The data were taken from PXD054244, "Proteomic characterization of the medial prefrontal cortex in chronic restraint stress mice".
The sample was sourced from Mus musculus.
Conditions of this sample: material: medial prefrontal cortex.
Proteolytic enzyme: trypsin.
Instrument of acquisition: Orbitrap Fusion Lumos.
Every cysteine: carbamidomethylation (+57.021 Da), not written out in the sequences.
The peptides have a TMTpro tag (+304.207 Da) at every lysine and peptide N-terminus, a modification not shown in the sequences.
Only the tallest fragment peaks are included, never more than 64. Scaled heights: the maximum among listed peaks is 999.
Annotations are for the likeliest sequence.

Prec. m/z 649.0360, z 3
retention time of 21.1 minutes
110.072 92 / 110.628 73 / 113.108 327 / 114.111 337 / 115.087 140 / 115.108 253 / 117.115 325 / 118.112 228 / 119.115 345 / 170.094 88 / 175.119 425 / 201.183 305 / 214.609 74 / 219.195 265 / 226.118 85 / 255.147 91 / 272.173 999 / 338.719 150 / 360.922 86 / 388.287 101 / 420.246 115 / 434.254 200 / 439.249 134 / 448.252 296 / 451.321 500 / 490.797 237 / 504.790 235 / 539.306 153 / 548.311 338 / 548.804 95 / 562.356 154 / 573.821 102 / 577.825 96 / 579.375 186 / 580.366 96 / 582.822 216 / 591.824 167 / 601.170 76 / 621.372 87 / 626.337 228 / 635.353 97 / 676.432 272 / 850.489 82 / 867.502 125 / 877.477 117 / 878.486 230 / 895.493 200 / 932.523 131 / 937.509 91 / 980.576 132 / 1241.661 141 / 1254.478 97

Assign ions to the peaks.
| m/z | ion |
|---|---|
| 451.321 | y1 |
| 579.375 | y2 |
| 676.432 | y3 |
| 338.719 | y3^2 |
| 850.489 | y5 |
| 937.509 | y6 |
| 895.493 | b5 |
| 448.252 | b5^2 |
| 504.790 | b6^2 |
| 548.311 | b7^2 |
| 591.824 | b8^2 |
| 635.353 | b9^2 |
| 562.356 | y2-NH3 |
| 877.477 | b5-H2O |
| 878.486 | b5-NH3 |
| 439.249 | b5-H2O^2 |
| 539.306 | b7-H2O^2 |
| 582.822 | b8-H2O^2 |
| 626.337 | b9-H2O^2 |
| 867.502 | a5 |

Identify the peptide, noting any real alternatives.
RYPSSISSSPQK, probability 0.90

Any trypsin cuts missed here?
The count is 1, after R1.

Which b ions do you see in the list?
b5, b6, b7, b8 and b9.

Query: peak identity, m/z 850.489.
For m/z 850.489, the assignment is y5: the last 5 residues (SSPQK), charge 1+.